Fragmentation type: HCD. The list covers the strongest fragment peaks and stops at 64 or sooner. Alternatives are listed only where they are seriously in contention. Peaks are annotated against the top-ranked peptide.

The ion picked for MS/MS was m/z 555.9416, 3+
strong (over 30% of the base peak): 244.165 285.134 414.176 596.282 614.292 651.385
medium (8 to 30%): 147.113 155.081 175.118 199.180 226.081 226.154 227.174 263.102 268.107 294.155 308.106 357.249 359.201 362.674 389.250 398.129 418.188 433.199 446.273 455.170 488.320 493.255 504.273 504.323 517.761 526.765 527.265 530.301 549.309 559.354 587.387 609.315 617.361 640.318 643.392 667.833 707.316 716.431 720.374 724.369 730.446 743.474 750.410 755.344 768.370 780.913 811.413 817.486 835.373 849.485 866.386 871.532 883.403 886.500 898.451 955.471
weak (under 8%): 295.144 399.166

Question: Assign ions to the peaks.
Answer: 147.113 y1 +K, 244.165 y2 +P, 357.249 y3 +L, 504.323 y4 +F, 651.385 y5 +F, 811.413 y6 +C(+57.02), 898.451 y7 +S, 955.471 y8 +G, 526.765 y9++ +P, 285.134 b2 +FH, 414.176 b3 +E, 527.265 b4 +L, 614.292 b5 +S, 768.370 b7 +PG, 226.154 y2-H2O, 517.761 y9-H2O++, 596.282 b5-H2O, 155.081 int. PG, 295.144 int. FF, 308.106 int. C(+57.02)F

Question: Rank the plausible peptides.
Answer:
- FHELSPGSC(+57.02)FFLPK	0.99